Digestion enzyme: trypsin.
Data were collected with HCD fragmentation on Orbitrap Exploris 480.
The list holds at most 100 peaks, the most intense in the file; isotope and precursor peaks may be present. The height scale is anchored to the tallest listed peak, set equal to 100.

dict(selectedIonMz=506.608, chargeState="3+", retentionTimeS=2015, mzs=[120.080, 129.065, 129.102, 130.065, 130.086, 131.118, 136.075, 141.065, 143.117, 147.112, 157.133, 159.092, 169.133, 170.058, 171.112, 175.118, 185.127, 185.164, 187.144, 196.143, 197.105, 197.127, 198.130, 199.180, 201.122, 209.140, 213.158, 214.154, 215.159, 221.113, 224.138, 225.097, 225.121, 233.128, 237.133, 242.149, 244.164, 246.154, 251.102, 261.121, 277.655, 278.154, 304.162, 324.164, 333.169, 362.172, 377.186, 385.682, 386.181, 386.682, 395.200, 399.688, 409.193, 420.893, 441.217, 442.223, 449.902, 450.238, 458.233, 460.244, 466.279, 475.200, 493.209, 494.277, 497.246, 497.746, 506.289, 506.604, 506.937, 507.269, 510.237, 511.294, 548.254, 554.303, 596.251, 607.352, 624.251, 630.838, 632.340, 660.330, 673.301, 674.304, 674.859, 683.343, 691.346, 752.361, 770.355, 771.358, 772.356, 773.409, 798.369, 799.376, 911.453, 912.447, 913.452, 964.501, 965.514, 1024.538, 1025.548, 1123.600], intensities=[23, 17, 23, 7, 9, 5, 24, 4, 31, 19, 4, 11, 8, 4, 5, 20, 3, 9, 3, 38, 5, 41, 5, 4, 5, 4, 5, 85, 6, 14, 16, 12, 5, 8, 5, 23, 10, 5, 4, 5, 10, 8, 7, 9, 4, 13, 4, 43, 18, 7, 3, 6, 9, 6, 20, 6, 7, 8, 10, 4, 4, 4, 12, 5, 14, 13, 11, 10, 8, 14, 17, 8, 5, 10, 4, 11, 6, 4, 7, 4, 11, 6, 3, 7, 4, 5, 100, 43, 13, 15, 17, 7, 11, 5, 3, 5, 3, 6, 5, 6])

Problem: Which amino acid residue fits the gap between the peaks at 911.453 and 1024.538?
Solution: Between the peaks lies a gap of 113.085, matching leucine or isoleucine (L/I), for which the residue mass is 113.084.

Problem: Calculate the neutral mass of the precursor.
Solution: The neutral mass is 1516.802 Da, from (m/z − 1.00728) × 3.

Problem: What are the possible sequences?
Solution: GISHVIIDEIHER (0.99)

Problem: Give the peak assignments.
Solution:
175.118: y1
304.162: y2
441.217: y3
221.113: y3²⁺
554.303: y4
277.655: y4²⁺
683.343: y5
798.369: y6
399.688: y6²⁺
911.453: y7
1024.538: y8
1123.600: y9
630.838: y10²⁺
420.893: y10³⁺
449.902: y11³⁺
171.112: b2
395.200: b4
607.352: b6
964.501: b9
333.169: y5-H2O²⁺
377.186: b4-H2O
143.117: a2
506.604: parent³⁺
324.164: internal-SHV
442.223: y3 isotope
450.238: y11³⁺ isotope
506.937: parent³⁺ isotope
507.269: parent³⁺ 2nd isotope
799.376: y6 isotope
1025.548: y8 isotope